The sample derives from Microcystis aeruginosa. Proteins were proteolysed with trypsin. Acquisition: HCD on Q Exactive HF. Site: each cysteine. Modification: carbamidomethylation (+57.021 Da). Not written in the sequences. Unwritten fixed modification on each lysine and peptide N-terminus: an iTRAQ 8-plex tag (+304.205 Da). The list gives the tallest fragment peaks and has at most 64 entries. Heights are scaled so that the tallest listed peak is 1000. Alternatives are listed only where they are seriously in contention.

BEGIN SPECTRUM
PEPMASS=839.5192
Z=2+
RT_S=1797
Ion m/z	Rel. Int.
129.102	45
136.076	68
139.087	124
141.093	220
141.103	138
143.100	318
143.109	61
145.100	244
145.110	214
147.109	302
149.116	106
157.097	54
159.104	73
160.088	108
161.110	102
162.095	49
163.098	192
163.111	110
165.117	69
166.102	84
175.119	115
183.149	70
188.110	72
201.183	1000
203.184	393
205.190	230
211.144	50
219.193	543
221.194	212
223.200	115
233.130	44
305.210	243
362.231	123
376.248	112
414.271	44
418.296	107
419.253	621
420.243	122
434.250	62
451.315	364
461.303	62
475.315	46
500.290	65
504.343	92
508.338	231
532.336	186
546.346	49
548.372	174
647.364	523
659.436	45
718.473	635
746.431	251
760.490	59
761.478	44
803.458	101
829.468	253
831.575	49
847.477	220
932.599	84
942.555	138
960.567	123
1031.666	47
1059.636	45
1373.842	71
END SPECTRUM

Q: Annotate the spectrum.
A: 451.315 = y1 | 508.338 = y2 | 718.473 = y4 | 932.599 = y6 | 1031.666 = y7 | 419.253 = b1 | 532.336 = b2 | 647.364 = b3 | 746.431 = b4 | 847.477 = b5 | 960.567 = b6 | 829.468 = b5-H2O | 942.555 = b6-H2O | 504.343 = a2 | 305.210 = whole tag

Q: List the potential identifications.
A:
#1 NIDVTIPLGK: 0.99

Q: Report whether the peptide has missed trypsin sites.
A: No site was missed.

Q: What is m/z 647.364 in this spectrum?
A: You are looking at b3 at m/z 647.364, which corresponds to the first 3 residues (NID), charge 1+.